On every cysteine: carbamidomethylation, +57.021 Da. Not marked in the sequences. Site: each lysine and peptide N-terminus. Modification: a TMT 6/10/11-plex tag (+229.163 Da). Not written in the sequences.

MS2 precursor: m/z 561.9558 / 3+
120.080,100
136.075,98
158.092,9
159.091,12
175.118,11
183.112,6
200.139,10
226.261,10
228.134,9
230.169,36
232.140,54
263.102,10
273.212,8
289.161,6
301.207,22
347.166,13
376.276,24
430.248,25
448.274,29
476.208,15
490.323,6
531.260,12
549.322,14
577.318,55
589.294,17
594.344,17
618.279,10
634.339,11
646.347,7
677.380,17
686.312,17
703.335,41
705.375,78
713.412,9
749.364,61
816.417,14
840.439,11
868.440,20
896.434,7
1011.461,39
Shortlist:
1. AFEQYLNLEDGR, probability 0.99
Mods: only the fixed ones
Monoisotopic mass: 1682.8467 Da
Precursor mass error: -0.7 ppm
Intensity explained: 72%
Bonds covered: 11 of 11
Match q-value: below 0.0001
Organism: Homo sapiens
Ion assignments:
120.080,100 "immonium F"
136.075,98 "immonium Y"
158.092,9 "y1-NH3"
159.091,12 "none"
175.118,11 "y1"
183.112,6 "none"
200.139,10 "internal LN-CO"
226.261,10 "none"
228.134,9 "internal LN"
230.169,36 "intact tag"
232.140,54 "y2"
263.102,10 "none"
273.212,8 "a1"
289.161,6 "none"
301.207,22 "b1"
347.166,13 "y3"
376.276,24 "none"
430.248,25 "none"
448.274,29 "b2"
476.208,15 "y4"
490.323,6 "none"
531.260,12 "none"
549.322,14 "a3"
577.318,55 "b3"
589.294,17 "y5"
594.344,17 "none"
618.279,10 "none"
634.339,11 "none"
646.347,7 "none"
677.380,17 "a4"
686.312,17 "y6-NH3"
703.335,41 "y6"
705.375,78 "b4"
713.412,9 "none"
749.364,61 "none"
816.417,14 "y7"
840.439,11 "a5"
868.440,20 "b5"
896.434,7 "none"
1011.461,39 "none"

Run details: In terms of species, the sample is from Homo sapiens. Conditions of this sample: strain: SaOS-2; material: osteosarcoma cells; tmt mix: MST4 overexpression and empty vector control, three replicates each. The proteins were cleaved with trypsin. How were the spectra acquired? On Orbitrap Fusion, using HCD.